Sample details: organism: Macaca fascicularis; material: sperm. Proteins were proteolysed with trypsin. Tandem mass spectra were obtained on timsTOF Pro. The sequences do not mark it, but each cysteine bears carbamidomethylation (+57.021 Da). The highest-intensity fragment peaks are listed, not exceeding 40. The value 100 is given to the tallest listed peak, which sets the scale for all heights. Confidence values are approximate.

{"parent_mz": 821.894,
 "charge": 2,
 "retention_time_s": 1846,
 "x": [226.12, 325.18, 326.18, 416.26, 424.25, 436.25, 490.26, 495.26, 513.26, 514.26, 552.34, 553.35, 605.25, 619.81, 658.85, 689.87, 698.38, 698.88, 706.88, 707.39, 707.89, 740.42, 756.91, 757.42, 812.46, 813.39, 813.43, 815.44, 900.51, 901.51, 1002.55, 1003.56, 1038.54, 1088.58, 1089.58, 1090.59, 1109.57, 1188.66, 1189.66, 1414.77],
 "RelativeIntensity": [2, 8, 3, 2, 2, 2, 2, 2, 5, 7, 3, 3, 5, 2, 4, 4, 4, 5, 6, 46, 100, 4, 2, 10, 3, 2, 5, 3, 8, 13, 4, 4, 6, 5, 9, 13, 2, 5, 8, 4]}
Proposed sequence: FQEEAPQPHYQLR (0.80); something unlisted (0.20)
Labelled peaks: [(416.26, "y3"), (605.25, "b5"), (619.81, "y10²⁺"), (813.39, "parent-NH3²⁺"), (813.43, "y6"), (1038.54, "y8"), (1109.57, "y9")]